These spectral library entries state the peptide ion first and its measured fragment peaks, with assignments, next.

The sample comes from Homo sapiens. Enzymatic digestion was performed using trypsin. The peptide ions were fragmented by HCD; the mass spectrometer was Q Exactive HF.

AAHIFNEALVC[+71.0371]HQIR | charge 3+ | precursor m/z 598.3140
129.1024; 34
136.0761; 14
147.0588; 9
147.1129; 11
159.1127; 14
173.0920; 6
175.1192; 28 <y1>
177.1025; 7
187.1083; 6
187.1442; 17
199.1808; 6
201.1232; 6
209.1039; 9 <internal AH>
215.1391; 13
221.1278; 19
223.1562; 16 <internal HI-CO>
244.0935; 8 <internal NE>
251.1505; 11 <internal HI>
261.1595; 7 <internal IF>
262.1296; 14 <b3-H2O>
274.1203; 6 <internal VC[+71.0371]>
277.1646; 6 <y4++>
280.1407; 50 <b3>
288.2039; 10 <y2>
291.1463; 8
315.1307; 7 <internal NEA>
355.6760; 7 <y5-NH3++>
364.1907; 11 <y5++>
393.2276; 14 <b4>
413.7213; 13 <y6++>
416.2627; 19 <y3>
470.2635; 7 <y7++>
550.9565; 12 <y13+++>
553.3222; 38 <y4>
621.8275; 7
627.3256; 8 <y10++>
641.3024; 8
652.3486; 14
654.3363; 11 <b6>
665.3445; 10
700.8539; 16 <y11++>
712.3365; 12
727.3671; 100 <y5>
738.8730; 15
757.3998; 9 <y12++>
777.3959; 6
780.4017; 15
783.3815; 28 <b7>
825.4325; 9
826.4354; 82 <y6>
830.3957; 18
834.4110; 12
851.4390; 13
854.4161; 42 <b8>
910.5412; 6
939.5188; 36 <y7>
948.4623; 22
949.4886; 9 <b9-H2O>
967.4977; 20 <b9>
982.4784; 15
1010.5626; 19 <y8>
1011.5501; 8
1084.5083; 6
1253.6533; 7 <y10>
Assignment confidence: 0.90